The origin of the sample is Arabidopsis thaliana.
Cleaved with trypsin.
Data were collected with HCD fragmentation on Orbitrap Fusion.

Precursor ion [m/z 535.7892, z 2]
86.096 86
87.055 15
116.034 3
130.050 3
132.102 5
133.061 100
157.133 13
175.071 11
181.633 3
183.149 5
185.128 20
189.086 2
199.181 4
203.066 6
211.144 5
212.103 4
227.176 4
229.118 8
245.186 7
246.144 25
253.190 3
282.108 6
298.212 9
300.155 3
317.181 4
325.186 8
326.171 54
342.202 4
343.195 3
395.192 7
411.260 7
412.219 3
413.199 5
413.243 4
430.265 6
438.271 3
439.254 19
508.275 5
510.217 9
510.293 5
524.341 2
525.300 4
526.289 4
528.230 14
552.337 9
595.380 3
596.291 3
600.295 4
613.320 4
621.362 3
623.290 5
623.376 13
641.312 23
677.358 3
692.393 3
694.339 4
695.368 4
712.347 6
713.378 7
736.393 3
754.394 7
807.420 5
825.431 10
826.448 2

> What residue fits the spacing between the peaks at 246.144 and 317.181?
A residue mass of 71.037, that of alanine (A), matches the observed gap of 71.037.

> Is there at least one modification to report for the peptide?
No.

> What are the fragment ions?
133.061 → y1
246.144 → y2
317.181 → y3
430.265 → y4
203.066 → b2
413.199 → b4
528.230 → b5
641.312 → b6
754.394 → b7
825.431 → b8
116.034 → y1-NH3
229.118 → y2-NH3
300.155 → y3-NH3
413.243 → y4-NH3
282.108 → b3-H2O
395.192 → b4-H2O
510.217 → b5-H2O
736.393 → b7-H2O
807.420 → b8-H2O
175.071 → a2
613.320 → a6
157.133 → internal-IA-CO
183.149 → internal-PL-CO
185.128 → internal-IA
199.181 → internal-II-CO
211.144 → internal-PL
227.176 → internal-II
298.212 → internal-IIA
326.171 → internal-PLD
342.202 → internal-LDI
439.254 → internal-PLDI
552.337 → internal-PLDII
623.376 → internal-PLDIIA
86.096 → imm. L/I
87.055 → imm. N

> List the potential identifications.
DSPLDIIAIN (prob. 99%)

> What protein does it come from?
Glyceraldehyde-3-phosphate dehydrogenase GAPA1, chloroplastic (GAPA1, P25856), residues 85 to 94; the same sequence is also encoded elsewhere (other genes: 1).

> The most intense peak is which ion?
The signal at m/z 133.061 is annotated y1: the last residue (N), charge 1+.